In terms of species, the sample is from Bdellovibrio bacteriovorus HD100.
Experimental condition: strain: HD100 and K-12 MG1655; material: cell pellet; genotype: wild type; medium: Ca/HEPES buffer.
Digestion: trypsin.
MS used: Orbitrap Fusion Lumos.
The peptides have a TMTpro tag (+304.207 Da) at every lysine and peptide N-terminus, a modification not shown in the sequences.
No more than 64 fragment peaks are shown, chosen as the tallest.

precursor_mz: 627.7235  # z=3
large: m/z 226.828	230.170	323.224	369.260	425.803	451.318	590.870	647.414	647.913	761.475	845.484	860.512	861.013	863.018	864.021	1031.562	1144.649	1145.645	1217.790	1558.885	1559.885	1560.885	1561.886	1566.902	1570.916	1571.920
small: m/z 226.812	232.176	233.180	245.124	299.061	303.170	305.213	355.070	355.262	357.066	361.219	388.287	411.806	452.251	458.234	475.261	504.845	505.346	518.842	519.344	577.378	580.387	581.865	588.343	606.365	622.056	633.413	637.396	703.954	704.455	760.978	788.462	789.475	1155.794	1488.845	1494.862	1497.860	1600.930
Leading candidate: KLWGSLLNVSR [99%]
Mods: only the fixed ones | Backbone bonds with an ion: 8 of 10 | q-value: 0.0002 | Source protein: Hypothetical transmembrane ptotein yneE (yneE, Q6MLK6) | Protein positions: 90-100 | Protein's organism: Bdellovibrio bacteriovorus
Fragment annotation: 361.219 y3 +VSR; 475.261 y4 +N; 588.343 y5 +L; 788.462 y7 +SL; 845.484 y8 +G; 1031.562 y9 +W; 1144.649 y10 +L; 369.260 b1^2 +K; 425.803 b2^2 +L; 518.842 b3^2 +W; 590.870 b5^2 +GS; 647.414 b6^2 +L; 703.954 b7^2 +L; 760.978 b8^2 +N; 245.124 y2-17; 458.234 y4-17; 581.865 b5-18^2; 305.213 cleaved tag; 519.344 b3^2 iso1; 647.913 b6^2 iso1; 761.475 b8^2 iso1; 1145.645 y10 iso1